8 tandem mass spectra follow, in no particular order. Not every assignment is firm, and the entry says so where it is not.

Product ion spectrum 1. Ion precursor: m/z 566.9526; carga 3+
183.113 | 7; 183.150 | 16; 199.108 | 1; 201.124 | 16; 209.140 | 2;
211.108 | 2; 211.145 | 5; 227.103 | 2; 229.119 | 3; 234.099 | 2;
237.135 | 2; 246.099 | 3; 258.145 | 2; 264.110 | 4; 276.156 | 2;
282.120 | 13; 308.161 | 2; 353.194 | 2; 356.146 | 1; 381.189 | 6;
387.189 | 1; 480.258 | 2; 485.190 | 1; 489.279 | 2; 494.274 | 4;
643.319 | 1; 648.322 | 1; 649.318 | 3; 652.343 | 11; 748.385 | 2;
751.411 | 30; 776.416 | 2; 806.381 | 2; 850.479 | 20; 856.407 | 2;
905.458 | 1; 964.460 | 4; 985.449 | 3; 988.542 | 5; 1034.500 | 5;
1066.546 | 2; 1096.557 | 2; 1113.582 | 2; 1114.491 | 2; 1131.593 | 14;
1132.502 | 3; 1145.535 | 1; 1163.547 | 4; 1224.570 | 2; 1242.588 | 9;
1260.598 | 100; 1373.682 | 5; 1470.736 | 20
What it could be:
- EVPIPEEEKKDEEK (0.99)
Peak labels:
int. PI-CO: 183.150
int. PE-CO: 199.108
a_2: 201.124
b_2-H2O: 211.108
int. PI: 211.145
int. PE: 227.103
b_2: 229.119
y_2-H2O: 258.145
y_2: 276.156
b_3-H2O: 308.161
int. PEE: 356.146
y_3-H2O: 387.189
int. PEEE: 485.190
y_5: 648.322
y_6: 776.416
y_7: 905.458
y_8: 1034.500
y_9-H2O: 1145.535
y_9: 1163.547
y_10-H2O: 1242.588
y_10: 1260.598
y_11: 1373.682
y_12: 1470.736

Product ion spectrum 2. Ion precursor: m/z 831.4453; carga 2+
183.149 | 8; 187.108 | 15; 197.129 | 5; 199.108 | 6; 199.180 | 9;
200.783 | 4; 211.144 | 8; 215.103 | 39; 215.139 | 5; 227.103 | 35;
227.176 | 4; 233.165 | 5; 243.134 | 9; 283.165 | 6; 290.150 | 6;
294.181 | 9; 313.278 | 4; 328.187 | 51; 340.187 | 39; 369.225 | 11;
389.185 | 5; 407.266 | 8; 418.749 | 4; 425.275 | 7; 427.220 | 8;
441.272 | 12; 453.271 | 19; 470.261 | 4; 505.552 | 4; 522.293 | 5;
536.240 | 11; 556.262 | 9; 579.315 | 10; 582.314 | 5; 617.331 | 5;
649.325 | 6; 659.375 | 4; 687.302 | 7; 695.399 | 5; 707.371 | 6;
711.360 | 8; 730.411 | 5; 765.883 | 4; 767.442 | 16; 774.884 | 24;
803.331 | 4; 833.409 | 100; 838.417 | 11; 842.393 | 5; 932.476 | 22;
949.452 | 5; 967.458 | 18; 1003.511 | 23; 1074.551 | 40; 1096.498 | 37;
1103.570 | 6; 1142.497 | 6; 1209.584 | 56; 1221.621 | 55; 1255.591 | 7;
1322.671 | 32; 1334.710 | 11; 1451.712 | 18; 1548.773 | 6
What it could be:
- DVLIFAAVPSIEEMK (0.99)
Peak labels:
a_2: 187.108
int. VP: 197.129
int. LI-CO: 199.180
b_2: 215.103
int. IE-CO: 215.139
int. LI: 227.176
int. IE: 243.134
int. FAA: 290.150
b_3: 328.187
y_3-H2O: 389.185
int. PSIE: 427.220
b_4: 441.272
y_4: 536.240
int. PSIEE: 556.262
y_5: 649.325
b_6: 659.375
int. PSIEEM: 687.302
b_7: 730.411
y_7: 833.409
y_8: 932.476
y_9: 1003.511
y_10: 1074.551
y_11: 1221.621
y_12: 1334.710

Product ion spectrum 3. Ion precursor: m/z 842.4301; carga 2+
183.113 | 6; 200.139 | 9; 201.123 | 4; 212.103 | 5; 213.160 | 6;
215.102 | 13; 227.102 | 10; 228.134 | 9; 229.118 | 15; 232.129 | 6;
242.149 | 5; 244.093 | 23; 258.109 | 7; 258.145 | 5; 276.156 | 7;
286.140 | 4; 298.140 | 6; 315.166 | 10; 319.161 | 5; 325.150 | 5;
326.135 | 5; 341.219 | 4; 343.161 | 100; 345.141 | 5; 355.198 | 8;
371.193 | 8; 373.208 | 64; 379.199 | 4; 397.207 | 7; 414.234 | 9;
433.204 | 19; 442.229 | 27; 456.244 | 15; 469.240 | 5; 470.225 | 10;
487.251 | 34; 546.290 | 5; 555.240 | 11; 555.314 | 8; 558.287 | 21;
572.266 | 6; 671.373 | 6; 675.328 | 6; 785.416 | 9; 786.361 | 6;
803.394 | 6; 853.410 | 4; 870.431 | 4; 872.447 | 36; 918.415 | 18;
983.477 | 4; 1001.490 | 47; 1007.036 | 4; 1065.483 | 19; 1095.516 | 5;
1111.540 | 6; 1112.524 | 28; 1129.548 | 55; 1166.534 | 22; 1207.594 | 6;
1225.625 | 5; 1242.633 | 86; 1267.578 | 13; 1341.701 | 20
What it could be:
- VDQVLQESNLANPEK (0.99)
Peak labels:
int. QV-CO: 200.139
int. NP: 212.103
int. VL: 213.160
b_2: 215.102
int. PE: 227.102
int. QV: 228.134
int. LQ: 242.149
int. DQ: 244.093
int. QE: 258.109
y_2-H2O: 258.145
y_2: 276.156
a_3: 315.166
b_3-H2O: 325.150
b_3-NH3: 326.135
int. QVL: 341.219
b_3: 343.161
int. QES: 345.141
y_3-H2O: 355.198
int. LQE: 371.193
y_3: 373.208
a_4: 414.234
b_4: 442.229
int. DQVL: 456.244
y_4-H2O: 469.240
y_4-NH3: 470.225
y_4: 487.251
b_5: 555.314
y_5: 558.287
y_6: 671.373
y_7: 785.416
y_8: 872.447
y_9-H2O: 983.477
y_9: 1001.490
y_10-H2O: 1111.540
y_10-NH3: 1112.524
y_10: 1129.548
y_11: 1242.633
y_12: 1341.701

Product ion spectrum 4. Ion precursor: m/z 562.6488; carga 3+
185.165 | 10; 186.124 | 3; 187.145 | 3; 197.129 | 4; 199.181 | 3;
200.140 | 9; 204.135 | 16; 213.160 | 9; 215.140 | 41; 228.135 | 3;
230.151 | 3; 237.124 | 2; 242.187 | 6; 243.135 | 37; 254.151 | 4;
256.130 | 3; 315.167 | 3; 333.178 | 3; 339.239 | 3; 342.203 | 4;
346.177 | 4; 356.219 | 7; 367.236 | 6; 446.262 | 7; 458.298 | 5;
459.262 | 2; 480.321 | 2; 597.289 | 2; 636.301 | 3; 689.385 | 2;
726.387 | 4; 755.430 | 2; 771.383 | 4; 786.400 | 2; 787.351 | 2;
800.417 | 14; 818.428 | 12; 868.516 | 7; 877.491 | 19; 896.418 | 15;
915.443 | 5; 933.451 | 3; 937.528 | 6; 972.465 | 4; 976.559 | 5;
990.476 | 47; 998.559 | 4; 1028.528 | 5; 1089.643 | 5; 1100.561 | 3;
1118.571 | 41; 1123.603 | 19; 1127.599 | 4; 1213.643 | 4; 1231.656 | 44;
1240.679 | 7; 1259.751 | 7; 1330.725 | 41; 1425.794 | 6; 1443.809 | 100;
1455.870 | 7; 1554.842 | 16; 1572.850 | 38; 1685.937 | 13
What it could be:
- LEIVLKGDEKDLEGK (0.99)
Peak labels:
int. IV-CO: 185.165
y_2-H2O: 186.124
y_2: 204.135
int. IV: 213.160
a_2: 215.140
int. LK: 242.187
b_2: 243.135
y_3-H2O: 315.167
y_3: 333.178
int. EIV: 342.203
b_3: 356.219
y_4: 446.262
y_6: 689.385
y_7-H2O: 800.417
y_7: 818.428
b_8: 868.516
y_8-H2O: 915.443
y_8: 933.451
y_9-H2O: 972.465
y_9: 990.476
y_10-H2O: 1100.561
y_10: 1118.571
y_11-H2O: 1213.643
y_11: 1231.656
b_11: 1240.679
y_12: 1330.725
y_13-H2O: 1425.794
y_13: 1443.809
y_14-H2O: 1554.842
y_14: 1572.850
prec: 1685.937

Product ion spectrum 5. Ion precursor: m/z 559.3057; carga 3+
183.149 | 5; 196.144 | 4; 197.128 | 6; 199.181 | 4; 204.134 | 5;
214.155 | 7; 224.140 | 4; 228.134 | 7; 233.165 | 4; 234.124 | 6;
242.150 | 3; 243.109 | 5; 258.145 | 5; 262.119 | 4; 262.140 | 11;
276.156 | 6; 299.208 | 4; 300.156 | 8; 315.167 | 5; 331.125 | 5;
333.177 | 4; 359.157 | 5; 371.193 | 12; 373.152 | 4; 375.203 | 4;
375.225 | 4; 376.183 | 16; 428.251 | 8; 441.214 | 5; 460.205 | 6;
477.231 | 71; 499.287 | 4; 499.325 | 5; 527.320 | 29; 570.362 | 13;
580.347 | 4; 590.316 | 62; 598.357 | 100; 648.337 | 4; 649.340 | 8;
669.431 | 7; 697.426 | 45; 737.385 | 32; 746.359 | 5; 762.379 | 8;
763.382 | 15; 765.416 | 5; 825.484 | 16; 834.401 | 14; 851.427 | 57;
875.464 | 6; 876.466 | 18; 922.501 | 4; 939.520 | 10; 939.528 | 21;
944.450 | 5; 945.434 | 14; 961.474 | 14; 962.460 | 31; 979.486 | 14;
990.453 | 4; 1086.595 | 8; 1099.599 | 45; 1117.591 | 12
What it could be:
- KVAEVAVQNFITNDK (0.99)
Peak labels:
int. VQ: 228.134
int. NF-CO: 234.124
int. QN: 243.109
int. NF: 262.119
y_2: 262.140
b_3: 299.208
int. VAE: 300.156
int. TND: 331.125
y_3-NH3: 359.157
int. AEVA: 371.193
int. NFI: 375.203
y_3: 376.183
b_4: 428.251
y_4-NH3: 460.205
y_4: 477.231
a_5: 499.325
b_5: 527.320
a_6: 570.362
b_6-H2O: 580.347
y_5: 590.316
b_6: 598.357
a_7: 669.431
b_7: 697.426
y_6: 737.385
b_8: 825.484
y_7-NH3: 834.401
y_7: 851.427
b_9-NH3: 922.501
b_9: 939.528
y_8-H2O: 961.474
y_8-NH3: 962.460
y_8: 979.486
b_10: 1086.595

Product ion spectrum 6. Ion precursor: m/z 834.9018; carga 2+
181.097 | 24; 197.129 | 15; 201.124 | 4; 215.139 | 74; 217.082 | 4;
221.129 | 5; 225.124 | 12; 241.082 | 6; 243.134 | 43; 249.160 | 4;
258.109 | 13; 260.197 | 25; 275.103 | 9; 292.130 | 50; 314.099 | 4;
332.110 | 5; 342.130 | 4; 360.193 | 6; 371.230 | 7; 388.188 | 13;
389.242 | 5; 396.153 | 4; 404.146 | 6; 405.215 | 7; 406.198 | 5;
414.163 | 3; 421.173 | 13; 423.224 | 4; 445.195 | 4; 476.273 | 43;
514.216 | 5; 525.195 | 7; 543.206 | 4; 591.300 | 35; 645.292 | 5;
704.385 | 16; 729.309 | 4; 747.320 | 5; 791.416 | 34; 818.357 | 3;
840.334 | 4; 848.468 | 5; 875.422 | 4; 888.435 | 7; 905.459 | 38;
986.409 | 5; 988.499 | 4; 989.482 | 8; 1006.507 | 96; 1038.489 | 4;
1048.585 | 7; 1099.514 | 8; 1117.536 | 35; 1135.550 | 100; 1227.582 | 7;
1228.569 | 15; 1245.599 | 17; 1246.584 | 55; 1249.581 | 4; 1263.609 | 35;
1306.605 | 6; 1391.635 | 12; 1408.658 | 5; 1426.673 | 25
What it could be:
- ELYQETNSLDSELK (0.99)
Peak labels:
int. SL: 201.124
a_2: 215.139
int. SE: 217.082
b_2-H2O: 225.124
b_2: 243.134
int. QE: 258.109
y_2: 260.197
int. YQ: 292.130
int. DSE-H2O: 314.099
int. DSE: 332.110
y_3-H2O: 371.230
b_3-H2O: 388.188
y_3: 389.242
int. LYQ: 405.215
b_3: 406.198
int. YQE: 421.173
int. LDSE: 445.195
y_4: 476.273
y_5: 591.300
b_5-H2O: 645.292
y_6: 704.385
b_6-NH3: 747.320
y_7: 791.416
y_8-NH3: 888.435
y_8: 905.459
y_9-H2O: 988.499
y_9-NH3: 989.482
y_9: 1006.507
y_10-H2O: 1117.536
y_10: 1135.550
y_11-H2O: 1245.599
y_11-NH3: 1246.584
y_11: 1263.609
y_12-H2O: 1408.658
y_12: 1426.673

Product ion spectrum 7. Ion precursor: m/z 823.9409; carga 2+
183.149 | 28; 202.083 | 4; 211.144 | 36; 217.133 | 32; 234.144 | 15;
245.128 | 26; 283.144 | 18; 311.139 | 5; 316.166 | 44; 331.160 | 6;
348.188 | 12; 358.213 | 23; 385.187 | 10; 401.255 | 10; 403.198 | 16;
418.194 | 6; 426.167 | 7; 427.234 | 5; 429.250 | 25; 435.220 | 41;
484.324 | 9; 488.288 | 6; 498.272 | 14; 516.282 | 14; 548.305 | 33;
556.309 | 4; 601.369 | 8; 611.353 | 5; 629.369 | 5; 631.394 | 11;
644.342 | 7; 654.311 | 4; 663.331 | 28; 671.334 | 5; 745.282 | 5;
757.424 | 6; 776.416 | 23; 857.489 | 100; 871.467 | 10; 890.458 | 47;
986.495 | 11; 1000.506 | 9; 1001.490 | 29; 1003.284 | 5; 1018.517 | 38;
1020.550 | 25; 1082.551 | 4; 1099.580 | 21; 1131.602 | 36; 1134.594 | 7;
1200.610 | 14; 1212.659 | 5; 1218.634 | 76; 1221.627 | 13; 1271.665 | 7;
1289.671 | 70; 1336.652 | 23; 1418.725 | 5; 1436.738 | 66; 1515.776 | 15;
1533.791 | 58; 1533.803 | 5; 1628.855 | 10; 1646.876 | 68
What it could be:
- LPFASLQNLDISNSK (0.99)
Peak labels:
a_2: 183.149
int. SN: 202.083
b_2: 211.144
int. PF-CO: 217.133
y_2: 234.144
int. PF: 245.128
int. PFA: 316.166
y_3-NH3: 331.160
y_3: 348.188
b_3: 358.213
a_4: 401.255
int. PFAS: 403.198
y_4-NH3: 418.194
b_4: 429.250
y_4: 435.220
a_5: 488.288
b_5-H2O: 498.272
b_5: 516.282
y_5: 548.305
a_6: 601.369
b_6-H2O: 611.353
b_6: 629.369
int. PFASLQ: 644.342
y_6: 663.331
b_7: 757.424
y_7: 776.416
b_8: 871.467
y_8: 890.458
y_9-H2O: 1000.506
y_9-NH3: 1001.490
y_9: 1018.517
b_10-NH3: 1082.551
b_10: 1099.580
y_10: 1131.602
b_11: 1212.659
y_11: 1218.634
y_12-H2O: 1271.665
y_12: 1289.671
y_13-H2O: 1418.725
y_13: 1436.738
y_14-H2O: 1515.776
y_14: 1533.791
prec: 1646.876

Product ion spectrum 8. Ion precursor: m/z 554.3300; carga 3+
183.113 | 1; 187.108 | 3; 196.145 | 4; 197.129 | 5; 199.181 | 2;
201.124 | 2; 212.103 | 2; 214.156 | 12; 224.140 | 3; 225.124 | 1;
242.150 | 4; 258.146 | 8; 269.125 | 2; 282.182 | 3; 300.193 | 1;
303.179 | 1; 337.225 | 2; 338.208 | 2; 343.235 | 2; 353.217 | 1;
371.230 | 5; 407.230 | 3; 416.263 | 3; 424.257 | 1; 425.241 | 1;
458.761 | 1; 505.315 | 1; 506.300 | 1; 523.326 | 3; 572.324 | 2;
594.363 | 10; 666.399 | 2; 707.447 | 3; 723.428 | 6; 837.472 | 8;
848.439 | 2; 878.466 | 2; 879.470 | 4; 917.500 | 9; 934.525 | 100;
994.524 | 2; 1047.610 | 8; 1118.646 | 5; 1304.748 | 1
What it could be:
- LLLGYNELVKSQKR (0.55)
Peak labels:
a_2: 199.181

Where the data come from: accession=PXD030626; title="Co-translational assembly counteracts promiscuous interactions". This sample is of Saccharomyces cerevisiae origin. Digestion of the proteins employed trypsin. The spectra were recorded on Orbitrap Fusion Lumos. Peaks come from MaxQuant's processed lists, in which most multiply charged fragments are given as 1+.